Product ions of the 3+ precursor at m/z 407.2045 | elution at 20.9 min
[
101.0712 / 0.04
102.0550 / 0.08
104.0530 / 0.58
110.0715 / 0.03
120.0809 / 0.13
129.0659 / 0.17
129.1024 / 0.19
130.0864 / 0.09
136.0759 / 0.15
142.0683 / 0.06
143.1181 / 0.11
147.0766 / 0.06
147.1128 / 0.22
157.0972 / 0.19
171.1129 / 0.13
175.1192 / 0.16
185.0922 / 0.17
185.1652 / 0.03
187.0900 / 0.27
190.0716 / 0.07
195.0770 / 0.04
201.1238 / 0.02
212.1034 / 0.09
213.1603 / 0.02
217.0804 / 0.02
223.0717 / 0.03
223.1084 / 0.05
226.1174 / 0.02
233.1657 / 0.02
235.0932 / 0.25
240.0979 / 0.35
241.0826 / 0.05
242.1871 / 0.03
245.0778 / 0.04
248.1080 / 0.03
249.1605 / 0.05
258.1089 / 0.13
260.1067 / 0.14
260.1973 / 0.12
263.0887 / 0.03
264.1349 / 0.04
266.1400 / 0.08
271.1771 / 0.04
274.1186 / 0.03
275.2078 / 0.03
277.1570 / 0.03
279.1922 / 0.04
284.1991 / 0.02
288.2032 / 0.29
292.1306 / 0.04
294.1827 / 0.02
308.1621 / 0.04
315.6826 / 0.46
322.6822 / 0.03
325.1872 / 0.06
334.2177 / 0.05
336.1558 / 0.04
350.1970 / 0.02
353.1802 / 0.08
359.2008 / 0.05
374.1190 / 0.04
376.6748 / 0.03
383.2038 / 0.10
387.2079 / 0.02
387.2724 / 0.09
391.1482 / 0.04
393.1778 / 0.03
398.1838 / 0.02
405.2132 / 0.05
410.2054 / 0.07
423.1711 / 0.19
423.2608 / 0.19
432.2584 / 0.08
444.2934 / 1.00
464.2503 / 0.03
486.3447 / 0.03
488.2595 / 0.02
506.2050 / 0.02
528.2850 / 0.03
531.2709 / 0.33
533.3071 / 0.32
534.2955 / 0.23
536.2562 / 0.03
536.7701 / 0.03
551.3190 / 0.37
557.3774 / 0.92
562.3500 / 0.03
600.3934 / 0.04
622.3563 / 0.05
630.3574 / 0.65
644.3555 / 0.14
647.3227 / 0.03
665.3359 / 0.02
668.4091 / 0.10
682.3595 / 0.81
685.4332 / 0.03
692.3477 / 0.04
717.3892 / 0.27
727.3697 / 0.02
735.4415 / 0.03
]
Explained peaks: E immonium at 102.0550; H immonium at 110.0715; F immonium at 120.0809; y_1-H2O at 129.1024; y_1-NH3 at 130.0864; y_1 at 147.1128; y_5-H2O++ at 266.1400; y_6-H2O++ at 322.6822; b_6++ at 336.1558; y_5-H2O at 531.2709; y_10++ at 536.7701; y_6-H2O at 644.3555
Candidates:
1) FDASHLVESSK (80%)
Neutral mass: 1218.592 Da

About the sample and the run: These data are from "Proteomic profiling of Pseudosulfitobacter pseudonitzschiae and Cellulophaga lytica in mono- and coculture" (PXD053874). The study covers Cellulophaga lytica and Pseudosulfitobacter pseudonitzschiae. Proteolysis: trypsin. MS/MS on Orbitrap Exploris 480, fragmentation by HCD.